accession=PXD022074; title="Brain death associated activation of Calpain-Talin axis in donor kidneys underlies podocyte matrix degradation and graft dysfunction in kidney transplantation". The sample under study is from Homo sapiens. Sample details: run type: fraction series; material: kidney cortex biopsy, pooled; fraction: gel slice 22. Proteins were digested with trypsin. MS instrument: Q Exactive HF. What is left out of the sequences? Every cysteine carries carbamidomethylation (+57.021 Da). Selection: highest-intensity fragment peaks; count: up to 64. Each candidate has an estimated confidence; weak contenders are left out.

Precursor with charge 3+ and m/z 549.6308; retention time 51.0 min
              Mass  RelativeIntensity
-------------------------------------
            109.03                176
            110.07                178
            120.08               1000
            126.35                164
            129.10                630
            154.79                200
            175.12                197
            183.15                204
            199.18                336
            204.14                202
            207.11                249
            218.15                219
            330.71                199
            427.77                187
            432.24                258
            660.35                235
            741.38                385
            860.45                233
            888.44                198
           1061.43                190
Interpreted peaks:
218.15 → y2
432.24 → y4
660.35 → y6
741.38 → b6
888.44 → b7
129.10 → y1-H2O
199.18 → a2
860.45 → a7
120.08 → immonium F
Proposed peptide: LIDRENFVDIVDAK
P(correct): 90%
Formula: C73H119N19O24
Calculated mass: 1645.8675 Da
Explained intensity: 62%
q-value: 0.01
Protein match: Cytochrome c oxidase assembly factor 1 homolog (COA1, Q9GZY4)
Protein positions: 75-88
Organism: Homo sapiens
Order taken from the database: L1-N6, D9-I10, V11-D12, A13-K14